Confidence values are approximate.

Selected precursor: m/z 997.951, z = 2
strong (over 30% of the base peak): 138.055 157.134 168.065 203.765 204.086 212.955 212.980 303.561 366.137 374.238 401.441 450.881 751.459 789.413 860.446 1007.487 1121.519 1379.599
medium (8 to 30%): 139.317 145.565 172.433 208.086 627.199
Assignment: ALSESQEENM[Oxidation]ADNSVNLK 0.90
Modified residues: oxidation on M10
Explained intensity: 32%
Bonds covered: 6 of 17
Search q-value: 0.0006
Protein match: Integrin alpha-2 (ITGA2, P53710)
Taxon: Bos taurus
Neutral mass: 1993.887 Da
Stretches of unproven order: A1-Q6, D12-V15, N16-K18
Assigned peaks: 374.24 y3; 789.41 y7; 860.45 y8; 1007.49 y9; 1121.52 y10; 1379.60 y12; 157.13 a2

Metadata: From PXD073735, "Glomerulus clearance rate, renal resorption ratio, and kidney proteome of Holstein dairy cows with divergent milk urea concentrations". The sample material stems from Bos taurus. Sample details: strain: German Holstein; material: kidney cortex and medulla; medium: total mixed ration, 15% crude protein. Digestion of the proteins employed trypsin. The mass spectrometer was Q Exactive HF.